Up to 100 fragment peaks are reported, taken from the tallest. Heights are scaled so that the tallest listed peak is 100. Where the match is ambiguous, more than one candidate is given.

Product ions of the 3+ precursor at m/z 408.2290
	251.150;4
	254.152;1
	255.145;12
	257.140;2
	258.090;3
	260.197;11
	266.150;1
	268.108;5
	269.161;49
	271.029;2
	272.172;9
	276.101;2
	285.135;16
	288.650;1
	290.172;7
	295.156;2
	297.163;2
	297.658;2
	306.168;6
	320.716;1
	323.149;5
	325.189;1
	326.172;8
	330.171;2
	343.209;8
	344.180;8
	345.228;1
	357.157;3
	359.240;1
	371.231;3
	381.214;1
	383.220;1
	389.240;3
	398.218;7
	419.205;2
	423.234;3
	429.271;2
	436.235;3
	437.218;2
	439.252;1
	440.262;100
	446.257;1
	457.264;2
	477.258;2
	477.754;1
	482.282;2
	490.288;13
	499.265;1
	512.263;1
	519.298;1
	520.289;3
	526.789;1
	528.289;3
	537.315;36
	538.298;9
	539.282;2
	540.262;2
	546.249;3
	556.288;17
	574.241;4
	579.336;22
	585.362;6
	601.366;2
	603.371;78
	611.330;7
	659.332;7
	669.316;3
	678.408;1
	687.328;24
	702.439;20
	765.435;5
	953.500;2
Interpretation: AVVGMSVPHLGR
Confidence: probable
Not ruled out: -
PTMs: none
Calculated monoisotopic mass: 1221.6652 Da
Share of listed intensity explained: 8%
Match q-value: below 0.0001
Assigned peaks: 290.172 = y5++ | 345.228 = y3 | 383.220 = y7++ | 477.258 = y9++ | 482.282 = y4 | 526.789 = y10++ | 579.336 = y5 | 678.408 = y6 | 765.435 = y7 | 953.500 = y9
Another precursor seems to contribute: FHLTGMPPAPR [z=3] - 272.172 = y2 | 285.135 = b2 | 343.209 = y3 | 398.218 = b3 | 440.262 = y4 | 499.265 = b4 | 537.315 = y5 | 556.288 = b5 | 687.328 = b6

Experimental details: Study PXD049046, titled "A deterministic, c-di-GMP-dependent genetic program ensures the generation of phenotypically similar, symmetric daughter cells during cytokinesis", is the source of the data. This sample is of Myxococcus xanthus origin. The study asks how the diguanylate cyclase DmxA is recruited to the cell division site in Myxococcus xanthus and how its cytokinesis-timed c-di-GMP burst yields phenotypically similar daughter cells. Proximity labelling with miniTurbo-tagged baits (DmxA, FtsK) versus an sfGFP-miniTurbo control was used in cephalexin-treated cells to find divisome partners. Cleaved with trypsin. Instrument used: Orbitrap Exploris 480. Fragmentation used: HCD.